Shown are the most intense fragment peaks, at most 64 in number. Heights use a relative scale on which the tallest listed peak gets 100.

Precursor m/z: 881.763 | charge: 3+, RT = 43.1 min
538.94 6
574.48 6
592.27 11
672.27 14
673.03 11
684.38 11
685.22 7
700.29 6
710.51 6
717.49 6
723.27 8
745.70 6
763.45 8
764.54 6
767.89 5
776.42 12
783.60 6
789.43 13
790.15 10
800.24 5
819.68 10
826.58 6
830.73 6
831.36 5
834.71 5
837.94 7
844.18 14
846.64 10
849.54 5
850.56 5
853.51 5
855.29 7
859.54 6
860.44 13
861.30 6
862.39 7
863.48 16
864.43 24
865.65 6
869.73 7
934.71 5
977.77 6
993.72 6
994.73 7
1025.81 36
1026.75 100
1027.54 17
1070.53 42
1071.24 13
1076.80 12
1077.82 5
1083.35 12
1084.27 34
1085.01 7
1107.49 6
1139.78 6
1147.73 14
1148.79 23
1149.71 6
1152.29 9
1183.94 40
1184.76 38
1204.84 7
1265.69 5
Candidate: IYAEDPSN[Deamidated]N[Deamidated]FM[Oxidation]PVAGPLVHLSTPR (strong, 90%)
Modifications: deamidation on N8, deamidation on N9 and oxidation on M11
Chemical formula: C118H179N29O38S
Matched intensity: 42%
Species: Homo sapiens
Order not fixed by the main ion series: P6-S7, F10-V13, G15-V18, H19-R24
Interpreted peaks:
538.94 6 none
574.48 6 none
592.27 11 b5
672.27 14 y13^2 or b6-NH3
673.03 11 none
684.38 11 none
685.22 7 none
700.29 6 none
710.51 6 y6
717.49 6 none
723.27 8 none
745.70 6 none
763.45 8 none
764.54 6 none
767.89 5 none
776.42 12 b7
783.60 6 none
789.43 13 none
790.15 10 y22^3
800.24 5 none
819.68 10 y15^2
826.58 6 none
830.73 6 none
831.36 5 none
834.71 5 none
837.94 7 none
844.18 14 y23^3
846.64 10 none
849.54 5 none
850.56 5 none
853.51 5 none
855.29 7 none
859.54 6 none
860.44 13 none
861.30 6 none
862.39 7 none
863.48 16 a8
864.43 24 none
865.65 6 none
869.73 7 none
934.71 5 y17^2
977.77 6 none
993.72 6 none
994.73 7 none
1025.81 36 none
1026.75 100 y19^2
1027.54 17 none
1070.53 42 none
1071.24 13 none
1076.80 12 y10
1077.82 5 y10 M+1
1083.35 12 none
1084.27 34 y20^2
1085.01 7 none
1107.49 6 none
1139.78 6 none
1147.73 14 y11
1148.79 23 y21^2
1149.71 6 none
1152.29 9 none
1183.94 40 y22^2
1184.76 38 none
1204.84 7 none
1265.69 5 y23^2

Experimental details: The sample was taken from Homo sapiens. Experimental condition: strain: HEK293T; material: cells; treatment: bait: MALAT1-targeting guide RNA; method: CARPID proximity labelling, LC-MS/MS. enzyme=trypsin. Low-resolution MS/MS; allow 0.5 m/z on fragment masses.